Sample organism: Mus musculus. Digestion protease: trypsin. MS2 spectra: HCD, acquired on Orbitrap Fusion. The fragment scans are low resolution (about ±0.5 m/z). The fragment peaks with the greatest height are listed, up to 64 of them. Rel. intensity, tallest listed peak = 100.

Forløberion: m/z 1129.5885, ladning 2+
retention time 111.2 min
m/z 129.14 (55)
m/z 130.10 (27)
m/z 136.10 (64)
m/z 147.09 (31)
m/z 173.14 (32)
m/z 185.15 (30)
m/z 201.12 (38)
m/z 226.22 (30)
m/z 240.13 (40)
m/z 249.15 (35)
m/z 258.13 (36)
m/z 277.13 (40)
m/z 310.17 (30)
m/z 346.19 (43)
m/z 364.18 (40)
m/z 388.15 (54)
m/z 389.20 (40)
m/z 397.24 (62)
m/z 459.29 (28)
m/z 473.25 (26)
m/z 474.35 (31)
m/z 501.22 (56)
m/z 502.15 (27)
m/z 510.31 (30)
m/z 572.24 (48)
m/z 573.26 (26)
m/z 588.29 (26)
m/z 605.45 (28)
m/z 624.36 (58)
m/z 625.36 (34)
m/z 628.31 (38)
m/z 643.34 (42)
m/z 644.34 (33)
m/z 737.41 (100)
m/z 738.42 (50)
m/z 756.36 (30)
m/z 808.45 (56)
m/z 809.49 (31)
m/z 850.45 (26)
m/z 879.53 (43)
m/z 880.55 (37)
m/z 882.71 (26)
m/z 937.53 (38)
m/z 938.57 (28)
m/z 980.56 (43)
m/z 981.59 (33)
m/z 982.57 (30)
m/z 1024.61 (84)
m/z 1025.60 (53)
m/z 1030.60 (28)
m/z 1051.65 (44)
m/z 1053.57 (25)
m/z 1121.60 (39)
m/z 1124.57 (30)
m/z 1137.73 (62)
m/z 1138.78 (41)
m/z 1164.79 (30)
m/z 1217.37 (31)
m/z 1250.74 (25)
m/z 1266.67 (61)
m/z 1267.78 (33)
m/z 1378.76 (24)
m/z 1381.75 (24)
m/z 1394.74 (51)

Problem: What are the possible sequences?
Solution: YLSLQQMQELSSILNLSYK
Est. probability: 0.99
Other possibilities: none in contention

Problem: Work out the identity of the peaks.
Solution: y1-H2O (129.14) | y1 (147.09) | a2 (249.15) | b2 (277.13) | y2 (310.17) | b3-H2O (346.19) | b3 (364.18) | y3 (397.24) | b4-H2O (459.29) | y4 (510.31) | b5-NH3 (588.29) | b5 (605.45) | y5 (624.36) | y6 (737.41) | y6 iso1 (738.42) | y7 (850.45) | y15-H2O++ (882.71) | y8 (937.53) | y8 iso1 (938.57) | y9 (1024.61) | y9 iso1 (1025.60) | b9 (1121.60) | y10 (1137.73) | y10 iso1 (1138.78) | y11 (1266.67) | y11 iso1 (1267.78) | y12 (1394.74)

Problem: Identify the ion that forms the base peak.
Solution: What appears at m/z 737.41 is y6, namely the last 6 residues (LNLSYK), charge 1+.